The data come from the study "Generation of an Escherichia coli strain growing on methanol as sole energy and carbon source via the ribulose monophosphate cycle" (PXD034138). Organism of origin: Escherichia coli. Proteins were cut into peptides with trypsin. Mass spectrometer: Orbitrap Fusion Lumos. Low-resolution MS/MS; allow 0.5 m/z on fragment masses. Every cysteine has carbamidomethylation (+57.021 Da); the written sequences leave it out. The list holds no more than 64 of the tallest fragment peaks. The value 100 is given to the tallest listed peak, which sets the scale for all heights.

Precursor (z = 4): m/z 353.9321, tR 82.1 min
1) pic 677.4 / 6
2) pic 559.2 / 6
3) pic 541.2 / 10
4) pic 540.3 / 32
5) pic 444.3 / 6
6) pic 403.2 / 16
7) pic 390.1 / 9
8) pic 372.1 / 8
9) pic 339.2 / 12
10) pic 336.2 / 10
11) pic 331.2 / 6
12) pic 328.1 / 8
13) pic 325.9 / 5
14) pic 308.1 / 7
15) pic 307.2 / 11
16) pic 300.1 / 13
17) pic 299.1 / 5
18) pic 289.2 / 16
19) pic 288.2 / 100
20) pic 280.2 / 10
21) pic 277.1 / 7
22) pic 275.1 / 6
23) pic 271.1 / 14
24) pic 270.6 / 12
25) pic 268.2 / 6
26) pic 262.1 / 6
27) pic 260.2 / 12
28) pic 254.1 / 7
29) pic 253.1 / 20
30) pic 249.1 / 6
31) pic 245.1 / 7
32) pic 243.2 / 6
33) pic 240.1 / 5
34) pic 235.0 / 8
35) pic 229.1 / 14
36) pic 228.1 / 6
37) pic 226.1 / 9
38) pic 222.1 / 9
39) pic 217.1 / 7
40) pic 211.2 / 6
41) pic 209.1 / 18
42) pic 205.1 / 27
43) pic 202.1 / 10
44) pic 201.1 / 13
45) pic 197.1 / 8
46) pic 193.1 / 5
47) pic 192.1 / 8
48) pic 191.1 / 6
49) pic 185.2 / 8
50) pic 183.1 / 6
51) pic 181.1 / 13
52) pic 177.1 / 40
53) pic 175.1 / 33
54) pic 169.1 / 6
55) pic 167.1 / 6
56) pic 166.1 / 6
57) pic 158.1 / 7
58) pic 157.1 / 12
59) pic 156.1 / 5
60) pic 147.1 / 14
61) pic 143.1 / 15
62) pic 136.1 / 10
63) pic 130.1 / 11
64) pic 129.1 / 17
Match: FGFELAAHHDLR - 0.99
PTMs: none | Monoisotopic mass: 1411.6997 Da | Matched intensity: 39% | From protein: Uncharacterized N-acetyltransferase YhbS (yhbS, P63419) | Protein positions: 120-131 | Neutral mass: 1411.699 Da | Residues the ladder does not order: F1-G2, F3-A7
Fragment matches: 288.2 y(2), 177.1 a(2), 175.1 y(1), 540.3 y(4), 205.1 b(2), 403.2 y(3), 157.1 y(1)-H2O, 270.6 y(4)^2+, 339.2 y(5)^2+, 541.2 y(4) isotope, 677.4 y(5)